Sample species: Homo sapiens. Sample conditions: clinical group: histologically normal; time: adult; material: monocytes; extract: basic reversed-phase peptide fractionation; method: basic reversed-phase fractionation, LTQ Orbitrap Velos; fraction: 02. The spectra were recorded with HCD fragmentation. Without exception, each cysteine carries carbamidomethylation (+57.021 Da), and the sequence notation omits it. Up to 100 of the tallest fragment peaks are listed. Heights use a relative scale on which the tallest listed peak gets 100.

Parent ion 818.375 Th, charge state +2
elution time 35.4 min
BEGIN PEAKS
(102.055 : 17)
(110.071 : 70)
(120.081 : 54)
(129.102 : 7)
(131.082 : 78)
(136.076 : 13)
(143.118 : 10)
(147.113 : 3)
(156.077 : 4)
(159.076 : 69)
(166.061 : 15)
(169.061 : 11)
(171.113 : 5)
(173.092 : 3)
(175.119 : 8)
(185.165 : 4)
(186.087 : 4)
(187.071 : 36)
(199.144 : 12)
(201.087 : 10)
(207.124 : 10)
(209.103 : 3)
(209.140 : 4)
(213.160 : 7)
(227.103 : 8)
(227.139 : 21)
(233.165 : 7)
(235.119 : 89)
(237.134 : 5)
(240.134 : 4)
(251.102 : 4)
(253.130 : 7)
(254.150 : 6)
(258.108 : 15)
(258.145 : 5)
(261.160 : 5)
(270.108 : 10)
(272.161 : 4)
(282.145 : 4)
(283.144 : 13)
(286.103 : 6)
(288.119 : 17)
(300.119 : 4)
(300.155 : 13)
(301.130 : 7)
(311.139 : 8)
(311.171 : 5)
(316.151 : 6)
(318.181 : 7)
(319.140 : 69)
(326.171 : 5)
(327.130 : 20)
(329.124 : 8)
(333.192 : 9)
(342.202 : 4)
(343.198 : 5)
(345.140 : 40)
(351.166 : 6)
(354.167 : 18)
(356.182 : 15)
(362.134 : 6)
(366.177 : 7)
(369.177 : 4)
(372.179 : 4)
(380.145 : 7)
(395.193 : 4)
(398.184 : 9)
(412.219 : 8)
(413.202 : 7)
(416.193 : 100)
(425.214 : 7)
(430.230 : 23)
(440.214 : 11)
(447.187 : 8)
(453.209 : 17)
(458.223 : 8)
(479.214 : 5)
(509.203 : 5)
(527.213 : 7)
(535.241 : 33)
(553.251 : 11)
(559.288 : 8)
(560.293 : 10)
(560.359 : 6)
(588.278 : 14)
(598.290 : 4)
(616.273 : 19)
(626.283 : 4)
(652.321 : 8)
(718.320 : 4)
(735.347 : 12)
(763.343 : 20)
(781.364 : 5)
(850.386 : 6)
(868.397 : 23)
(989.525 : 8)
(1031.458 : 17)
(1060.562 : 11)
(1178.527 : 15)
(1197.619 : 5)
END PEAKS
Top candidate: SAEGLFYSEVHPHY (99%)
Modifications: none; Formula: C76H102N18O23; Source protein: ADP-dependent glucokinase (ADPGK, Q9BRR6); Position in protein: 484-497; Protein's organism: Homo sapiens; Observed mass: 1634.735 Da; Order taken from the database: S1-A2, H13-Y14
Annotation: 102.055 -> immonium E; 110.071 -> immonium H; 120.081 -> immonium F; 131.082 -> a2; 136.076 -> immonium Y; 143.118 -> int(GL-28); 159.076 -> b2; 169.061 -> int(EG-18); 171.113 -> int(GL); 173.092 -> int(AE-28); 187.071 -> int(EG); 201.087 -> int(AE); 207.124 -> int(HP-28); 209.140 -> int(VH-28); 233.165 -> int(LF-28); 235.119 -> int(HP); 237.134 -> int(VH); 251.102 -> int(YS); 258.108 -> int(AEG); 261.160 -> int(LF); 270.108 -> b3-18; 282.145 -> int(EGL-18); 283.144 -> int(FY-28); 288.119 -> b3; 300.155 -> int(EGL); 301.130 -> y2-18; 311.139 -> int(FY); 316.151 -> int(SEV); 318.181 -> int(GLF); 319.140 -> y2; 327.130 -> b4-18; 345.140 -> b4; 362.134 -> int(YSE-18); 366.177 -> int(EVH); 372.179 -> int(HPH); 380.145 -> int(YSE); 398.184 -> y3-18; 416.193 -> y3; 430.230 -> a5; 440.214 -> b5-18; 453.209 -> int(SEVH); 458.223 -> b5; 479.214 -> int(YSEV); 527.213 -> int(FYSE); 535.241 -> y4-18; 553.251 -> y4; 652.321 -> y5; 781.364 -> y6; 850.386 -> y7-18; 868.397 -> y7; 1031.458 -> y8; 1178.527 -> y9